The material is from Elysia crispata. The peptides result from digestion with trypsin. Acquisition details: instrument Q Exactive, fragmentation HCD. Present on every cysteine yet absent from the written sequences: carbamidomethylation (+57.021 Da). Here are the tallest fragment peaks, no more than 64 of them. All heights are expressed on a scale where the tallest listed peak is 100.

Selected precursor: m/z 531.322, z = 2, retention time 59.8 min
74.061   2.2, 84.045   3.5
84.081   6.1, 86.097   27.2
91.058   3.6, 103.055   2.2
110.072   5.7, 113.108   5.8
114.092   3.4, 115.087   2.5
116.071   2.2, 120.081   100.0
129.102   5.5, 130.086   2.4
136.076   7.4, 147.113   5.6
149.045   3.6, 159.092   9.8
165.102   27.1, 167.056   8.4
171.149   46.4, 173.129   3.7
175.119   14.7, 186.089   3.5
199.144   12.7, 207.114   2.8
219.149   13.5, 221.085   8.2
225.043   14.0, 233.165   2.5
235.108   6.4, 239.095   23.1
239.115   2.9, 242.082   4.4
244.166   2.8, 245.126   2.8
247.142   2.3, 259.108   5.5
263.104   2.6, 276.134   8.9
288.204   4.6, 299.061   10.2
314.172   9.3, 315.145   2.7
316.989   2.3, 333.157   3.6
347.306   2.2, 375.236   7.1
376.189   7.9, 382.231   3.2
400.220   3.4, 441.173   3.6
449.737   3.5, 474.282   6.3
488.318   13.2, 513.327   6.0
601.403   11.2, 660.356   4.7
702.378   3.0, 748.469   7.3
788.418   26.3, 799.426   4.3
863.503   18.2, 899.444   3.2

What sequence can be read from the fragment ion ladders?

The precursor's neutral mass is 1060.629 Da, given m/z 531.322 and charge 2+.

y ions, from the C-terminus, starting at water plus a proton (19.018):
y1 175.119: +156.101 = R
y3 375.236: +200.117 = a gap, perhaps L/I + S, or T + V
y4 488.318: +113.082 = L/I
y5 601.403: +113.085 = L/I
y6 748.469: +147.066 = F
y7 863.503: +115.034 = D
What remains between the final y ion and the whole peptide (MH+)? 198.13 = a gap consistent with V + V

b ladder from the N-terminus, baseline proton = 1.007:
b2 199.144: +198.137 = a gap consistent with V + V
b3 314.172: +115.028 = D

The steps fix [198.137]DFLL[200.117]R, where a mass stands for residues that they leave open. L = Leu or Ile.

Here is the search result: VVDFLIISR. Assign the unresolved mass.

The gap of 198.137 is VV, calculated 198.137.
The gap of 200.117 is IS, calculated 200.116.
Whole peptide: calculated 1060.628 Da, measured 1060.629.

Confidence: almost certain, 99%
Annotation: 175.119: y1 | 375.236: y3 | 488.318: y4 | 601.403: y5 | 748.469: y6 | 863.503: y7 | 199.144: b2 | 314.172: b3 | 245.126: y2-NH3 | 171.149: a2 | 235.108: int DF-CO | 263.104: int DF | 376.189: int DFL | 86.097: imm L/I | 120.081: imm F